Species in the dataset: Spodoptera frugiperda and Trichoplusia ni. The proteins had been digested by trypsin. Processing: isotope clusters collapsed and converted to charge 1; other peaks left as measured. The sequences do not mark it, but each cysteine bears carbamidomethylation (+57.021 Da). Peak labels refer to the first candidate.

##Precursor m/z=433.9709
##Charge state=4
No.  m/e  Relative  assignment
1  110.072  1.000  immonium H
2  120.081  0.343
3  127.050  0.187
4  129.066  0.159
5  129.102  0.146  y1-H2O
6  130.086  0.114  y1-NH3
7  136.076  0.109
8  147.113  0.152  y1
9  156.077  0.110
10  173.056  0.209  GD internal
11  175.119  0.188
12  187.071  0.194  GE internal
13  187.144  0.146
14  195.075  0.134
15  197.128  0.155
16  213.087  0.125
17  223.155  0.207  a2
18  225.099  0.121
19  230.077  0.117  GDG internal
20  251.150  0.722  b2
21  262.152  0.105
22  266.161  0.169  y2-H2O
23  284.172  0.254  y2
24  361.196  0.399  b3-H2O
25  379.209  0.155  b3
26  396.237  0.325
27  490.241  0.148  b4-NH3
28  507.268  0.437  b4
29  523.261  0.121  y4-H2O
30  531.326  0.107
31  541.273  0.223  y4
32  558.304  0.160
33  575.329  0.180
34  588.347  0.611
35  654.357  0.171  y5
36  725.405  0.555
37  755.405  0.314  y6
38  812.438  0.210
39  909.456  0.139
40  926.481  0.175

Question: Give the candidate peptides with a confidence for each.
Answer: HLQQIGDGETIEQHK - almost certain, 99%

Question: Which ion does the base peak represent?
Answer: That's immonium H at m/z 110.072, in other words the immonium ion of histidine.

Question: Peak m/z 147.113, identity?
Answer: m/z 147.113, ion y1, the last residue (K), charge 1+.

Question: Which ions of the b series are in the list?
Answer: b2, b3 and b4.